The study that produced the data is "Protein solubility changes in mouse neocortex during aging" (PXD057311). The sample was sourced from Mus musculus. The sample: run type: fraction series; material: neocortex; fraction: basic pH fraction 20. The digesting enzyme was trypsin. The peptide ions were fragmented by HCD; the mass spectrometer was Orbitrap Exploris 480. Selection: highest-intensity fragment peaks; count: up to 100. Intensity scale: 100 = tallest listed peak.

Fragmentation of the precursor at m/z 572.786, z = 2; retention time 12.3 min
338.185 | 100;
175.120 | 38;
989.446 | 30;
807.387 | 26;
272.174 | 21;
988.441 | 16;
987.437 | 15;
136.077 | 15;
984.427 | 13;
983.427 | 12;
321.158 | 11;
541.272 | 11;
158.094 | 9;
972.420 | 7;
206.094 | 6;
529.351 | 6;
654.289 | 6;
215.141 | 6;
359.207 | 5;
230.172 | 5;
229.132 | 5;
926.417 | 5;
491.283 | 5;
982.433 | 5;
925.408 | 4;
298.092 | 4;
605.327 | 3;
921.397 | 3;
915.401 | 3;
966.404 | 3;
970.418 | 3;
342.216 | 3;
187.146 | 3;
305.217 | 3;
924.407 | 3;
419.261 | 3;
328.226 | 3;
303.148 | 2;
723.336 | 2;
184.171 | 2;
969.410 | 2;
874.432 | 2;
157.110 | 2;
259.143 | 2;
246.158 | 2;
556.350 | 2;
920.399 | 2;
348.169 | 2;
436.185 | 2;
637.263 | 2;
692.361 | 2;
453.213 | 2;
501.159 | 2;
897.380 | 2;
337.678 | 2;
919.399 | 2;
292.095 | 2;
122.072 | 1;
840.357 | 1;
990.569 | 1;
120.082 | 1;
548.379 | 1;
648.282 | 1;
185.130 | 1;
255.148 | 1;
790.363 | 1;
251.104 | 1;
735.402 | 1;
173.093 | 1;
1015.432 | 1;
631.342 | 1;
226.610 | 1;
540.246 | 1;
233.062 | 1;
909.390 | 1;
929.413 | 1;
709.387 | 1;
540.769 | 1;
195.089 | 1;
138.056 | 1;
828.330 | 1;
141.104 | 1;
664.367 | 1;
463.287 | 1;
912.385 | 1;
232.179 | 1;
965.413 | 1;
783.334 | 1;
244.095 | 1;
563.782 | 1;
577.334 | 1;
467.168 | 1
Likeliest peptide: [+304.2071]-GENSDYR (0.99)
Mods: a TMTpro tag on the N-terminus
Monoisotopic mass: 1143.5481 Da
Protein's organism: Mus musculus
Measured neutral mass: 1143.557 Da
Ion assignments:
* 175.120 = y1
* 338.185 = y2
* 453.213 = y3
* 540.246 = y4
* 654.289 = y5
* 783.334 = y6
* 491.283 = b2
* 605.327 = b3
* 692.361 = b4
* 807.387 = b5
* 157.110 = y1-H2O
* 158.094 = y1-NH3
* 321.158 = y2-NH3
* 436.185 = y3-NH3
* 637.263 = y5-NH3
* 790.363 = b5-NH3
* 463.287 = a2
* 577.334 = a3
* 664.367 = a4
* 563.782 = parent-H2O²⁺
* 244.095 = int(EN)
* 136.077 = immonium Y
* 305.217 = whole tag